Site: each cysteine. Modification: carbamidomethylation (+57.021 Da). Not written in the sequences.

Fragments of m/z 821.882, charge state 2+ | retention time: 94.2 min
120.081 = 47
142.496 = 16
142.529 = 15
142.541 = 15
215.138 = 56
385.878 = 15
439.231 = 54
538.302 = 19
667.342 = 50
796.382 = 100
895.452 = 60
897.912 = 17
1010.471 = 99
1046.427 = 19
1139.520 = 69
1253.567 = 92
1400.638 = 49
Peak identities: 120.081 is imm(F), 215.138 is a(2), 439.231 is y(3), 538.302 is y(4), 667.342 is y(5), 796.382 is y(6), 895.452 is y(7), 1010.471 is y(8), 1139.520 is y(9), 1253.567 is y(10), 1400.638 is y(11)
Best hit: ELFNEDVEEVTYR (prob. 99%)
Chemical formula: C72H107N17O27 | Share of listed intensity explained: 88% | Backbone bonds with an ion: 9 of 12 | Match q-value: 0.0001 | Species: Homo sapiens

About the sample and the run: The biological source of the sample is Homo sapiens. Sample conditions: strain: HepG2; material: cell lysate; extract: anti-Flag pull-down; time: 24 h after adenovirus. Digestion: trypsin. Data were collected with HCD fragmentation on Orbitrap Fusion.